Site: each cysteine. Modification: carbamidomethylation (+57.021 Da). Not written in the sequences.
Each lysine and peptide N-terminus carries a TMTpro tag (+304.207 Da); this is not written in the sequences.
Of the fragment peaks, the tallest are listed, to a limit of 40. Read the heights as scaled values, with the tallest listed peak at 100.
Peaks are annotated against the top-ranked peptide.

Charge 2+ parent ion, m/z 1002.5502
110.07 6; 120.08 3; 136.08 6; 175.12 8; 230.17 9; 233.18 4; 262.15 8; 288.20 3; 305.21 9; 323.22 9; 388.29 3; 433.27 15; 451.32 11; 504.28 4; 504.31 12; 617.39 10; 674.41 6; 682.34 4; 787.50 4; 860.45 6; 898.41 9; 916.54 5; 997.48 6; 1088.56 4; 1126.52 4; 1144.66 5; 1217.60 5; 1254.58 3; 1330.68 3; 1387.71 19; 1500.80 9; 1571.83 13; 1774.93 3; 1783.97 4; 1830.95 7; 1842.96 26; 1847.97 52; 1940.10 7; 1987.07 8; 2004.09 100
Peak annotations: 175.12 [y1]; 262.15 [y2]; 504.28 [y4]; 860.45 [y7]; 1088.56 [y9]; 1217.60 [y10]; 1330.68 [y11]; 1387.71 [y12]; 1571.83 [y14]; 433.27 [b1]; 504.31 [b2]; 617.39 [b3]; 674.41 [b4]; 787.50 [b5]; 916.54 [b6]; 1144.66 [b8]; 2004.09 [p]; 305.21 [intact tag]
Best hit: QAIGIEVELNEIESR [firm, 99%]
Precursor error: -0.1 ppm; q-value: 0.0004; Source protein: Nuclear pore complex protein Nup205 (NUP205, A0A9F2R7A7); Protein positions: 389-403; Organism: Python bivittatus; Precursor neutral mass: 2003.086 Da; Stretches of unproven order: V7-E8, L9-E11, I12-E13

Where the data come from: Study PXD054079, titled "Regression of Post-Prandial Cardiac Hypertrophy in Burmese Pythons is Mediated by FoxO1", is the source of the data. Organism(s): Python bivittatus. The sample: material: heart ventricle tissue; mixed: pooled feeding timepoints (TMT multiplex). enzyme=trypsin. What were the spectra measured on? Q Exactive HF-X. Fragment peaks have been charge-reduced to 1+ wherever their charge could be determined.